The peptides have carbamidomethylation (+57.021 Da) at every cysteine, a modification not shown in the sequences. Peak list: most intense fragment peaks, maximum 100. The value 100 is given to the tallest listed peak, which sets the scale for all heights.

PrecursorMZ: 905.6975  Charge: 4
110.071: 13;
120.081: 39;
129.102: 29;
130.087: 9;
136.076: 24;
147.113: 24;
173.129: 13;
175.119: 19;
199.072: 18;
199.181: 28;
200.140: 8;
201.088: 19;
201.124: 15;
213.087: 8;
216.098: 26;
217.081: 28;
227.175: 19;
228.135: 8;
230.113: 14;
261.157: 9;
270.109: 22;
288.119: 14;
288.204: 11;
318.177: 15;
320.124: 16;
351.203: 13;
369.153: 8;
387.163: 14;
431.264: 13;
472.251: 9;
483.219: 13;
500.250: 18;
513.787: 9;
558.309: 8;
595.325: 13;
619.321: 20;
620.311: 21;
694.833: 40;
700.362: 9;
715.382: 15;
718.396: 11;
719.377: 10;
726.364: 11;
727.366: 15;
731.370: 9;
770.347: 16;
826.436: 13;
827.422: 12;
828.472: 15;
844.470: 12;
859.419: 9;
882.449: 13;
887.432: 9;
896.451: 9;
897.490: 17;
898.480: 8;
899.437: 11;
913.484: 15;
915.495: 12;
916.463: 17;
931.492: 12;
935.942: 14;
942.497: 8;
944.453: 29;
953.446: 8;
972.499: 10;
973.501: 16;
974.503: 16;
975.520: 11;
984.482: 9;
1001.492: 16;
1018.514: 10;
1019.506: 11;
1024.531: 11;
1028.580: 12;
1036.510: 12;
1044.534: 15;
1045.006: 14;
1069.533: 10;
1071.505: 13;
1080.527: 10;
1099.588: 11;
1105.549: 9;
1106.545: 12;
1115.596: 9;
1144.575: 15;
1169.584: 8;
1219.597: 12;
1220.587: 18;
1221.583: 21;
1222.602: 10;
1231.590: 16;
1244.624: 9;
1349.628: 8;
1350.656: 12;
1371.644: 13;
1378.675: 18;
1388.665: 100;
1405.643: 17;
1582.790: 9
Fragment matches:
110.071,Imm-H
120.081,Imm-F
129.102,y1-H2O
130.087,y1-NH3
136.076,Imm-Y
147.113,y1
199.181,a2
227.175,b2
270.109,int(AES-H2O)
288.119,int(AES)
351.203,y3
619.321,y6
694.833,y13^2
718.396,y7
731.370,b6
826.436,b7-H2O
827.422,b7-NH3
844.470,b7
859.419,y16^2
913.484,b8-H2O
931.492,b8
935.942,y18-H2O^2
1001.492,y19^2
1018.514,y9
1036.510,y20-NH3^2
1045.006,y20^2
1071.505,y21-H2O^2
1080.527,y21^2
1115.596,b10
1169.584,y33^3
1220.587,y11
1221.583,y11+i
1371.644,y13-NH3
1388.665,y13
Likeliest peptide: LITQM(ox)QLSLAESEASLGNTN(deam)IPASDHYVGPNGFK
Confidence: medium, 75%
Next best: LITQM(ox)QLSLAESEASLGN(deam)TNIPASDHYVGPNGFK [very low, 10%]
The peaks do not settle the modification site.
Protein's organism: Homo sapiens

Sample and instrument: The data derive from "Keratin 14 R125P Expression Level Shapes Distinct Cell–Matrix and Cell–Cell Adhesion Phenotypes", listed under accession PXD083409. Taxonomy: Homo sapiens. Recorded for this sample: material: integrin adhesion complexes from keratinocytes; time: 72 h culture; extract: DTBP-crosslinked integrin adhesion complex isolation, in-gel trypsin digestion. The peptides result from digestion with trypsin. The instrument used was Q Exactive HF.